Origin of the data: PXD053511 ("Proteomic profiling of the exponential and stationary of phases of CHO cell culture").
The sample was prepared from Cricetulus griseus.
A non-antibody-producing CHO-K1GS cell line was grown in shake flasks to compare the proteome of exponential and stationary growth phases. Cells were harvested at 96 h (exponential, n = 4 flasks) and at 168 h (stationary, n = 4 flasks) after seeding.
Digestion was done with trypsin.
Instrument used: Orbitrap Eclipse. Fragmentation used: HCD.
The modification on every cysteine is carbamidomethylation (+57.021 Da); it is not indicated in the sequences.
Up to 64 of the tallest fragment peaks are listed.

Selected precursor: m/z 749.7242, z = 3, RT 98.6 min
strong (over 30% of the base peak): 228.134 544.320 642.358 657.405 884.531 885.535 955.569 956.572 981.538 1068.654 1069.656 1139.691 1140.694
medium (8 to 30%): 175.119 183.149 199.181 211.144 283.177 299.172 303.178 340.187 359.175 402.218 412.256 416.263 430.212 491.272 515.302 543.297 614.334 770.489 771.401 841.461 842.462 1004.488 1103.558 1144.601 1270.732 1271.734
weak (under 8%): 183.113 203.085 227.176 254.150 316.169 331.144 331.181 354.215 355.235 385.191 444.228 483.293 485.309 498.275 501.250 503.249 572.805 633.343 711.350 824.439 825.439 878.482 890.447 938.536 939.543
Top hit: LLQFMEQNVYPLEPELQR
Posterior probability: 99%
Alternative assignments: nothing close
PTMs: none
Precursor error: +4.5 ppm
Matched intensity: 27%
Bond coverage: 12 of 17
Precursor neutral mass: 2246.151 Da
Peak annotations: y1 = 175.119, a2 = 199.181, b2 = 227.176, y2 = 303.178, int PLE = 340.187, b3 = 355.235, y3 = 416.263, y8^2 = 491.272, int YPLE = 503.249, y9^2 = 572.805, b5 = 633.343, y5 = 642.358, y6 = 771.401, b7 = 890.447, y8 = 981.538, b8 = 1004.488, b9 = 1103.558, y9 = 1144.601
Likely co-fragmented peptide: AGVMALANLLQIQR (2+), giving b3 = 228.134, b4 = 359.175, b5 = 430.212, b6 = 543.297, y4 = 544.320, b7 = 614.334, y5 = 657.405, y6 = 770.489, b9 = 841.461, y7 = 884.531, y8 = 955.569, y9 = 1068.654, y10 = 1139.691, y11 = 1270.732